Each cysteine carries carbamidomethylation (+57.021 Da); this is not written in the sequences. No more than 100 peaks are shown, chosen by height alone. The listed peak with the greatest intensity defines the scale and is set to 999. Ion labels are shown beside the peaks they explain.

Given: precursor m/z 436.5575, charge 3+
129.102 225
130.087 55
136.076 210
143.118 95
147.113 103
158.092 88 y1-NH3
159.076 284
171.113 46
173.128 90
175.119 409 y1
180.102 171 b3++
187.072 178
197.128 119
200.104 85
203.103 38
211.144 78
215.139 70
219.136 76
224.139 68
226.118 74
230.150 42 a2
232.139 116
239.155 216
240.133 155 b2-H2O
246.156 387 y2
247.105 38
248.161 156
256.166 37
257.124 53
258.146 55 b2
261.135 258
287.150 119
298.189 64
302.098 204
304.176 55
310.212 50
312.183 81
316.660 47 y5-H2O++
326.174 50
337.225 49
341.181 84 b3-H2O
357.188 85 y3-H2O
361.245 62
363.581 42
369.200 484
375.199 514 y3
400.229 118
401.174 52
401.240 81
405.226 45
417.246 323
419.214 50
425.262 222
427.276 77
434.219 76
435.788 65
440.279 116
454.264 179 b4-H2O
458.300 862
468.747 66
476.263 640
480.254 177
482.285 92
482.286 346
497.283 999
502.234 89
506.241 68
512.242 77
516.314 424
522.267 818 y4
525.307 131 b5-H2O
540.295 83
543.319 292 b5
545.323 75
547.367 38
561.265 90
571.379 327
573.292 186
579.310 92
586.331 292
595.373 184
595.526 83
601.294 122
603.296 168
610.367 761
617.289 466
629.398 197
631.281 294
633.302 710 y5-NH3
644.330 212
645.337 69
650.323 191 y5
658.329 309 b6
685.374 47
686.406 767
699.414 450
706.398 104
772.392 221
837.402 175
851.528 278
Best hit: EKTIADQFEAR
How sure: near certain
PTMs: none
Intensity explained: 24%
Bonds covered: 8 of 10
Protein: Ribosomal protein L19 (CHLRE_02g075700v5, A8IA18)
Species: Chlamydomonas reinhardtii
Measured neutral mass: 1306.651 Da
Residues the ladder does not order: E1-K2, I4-A5
Probable second peptide in the scan: DADLPITK, charge 2, m/z 436.74; its peaks: y1 147.113, b2 187.072, y2 248.161, b3 302.098, y3 361.245, y4 458.300, y5 571.379, y6 686.406

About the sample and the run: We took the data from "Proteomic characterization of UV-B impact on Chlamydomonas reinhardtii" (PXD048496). This sample is of Chlamydomonas reinhardtii origin. Recorded for this sample: material: cells, membrane-enriched pellet; treatment: UV-B; time: 16 h; medium: High Salt Medium. Digestion enzyme: trypsin. Measurements were performed with Q Exactive HF as the instrument.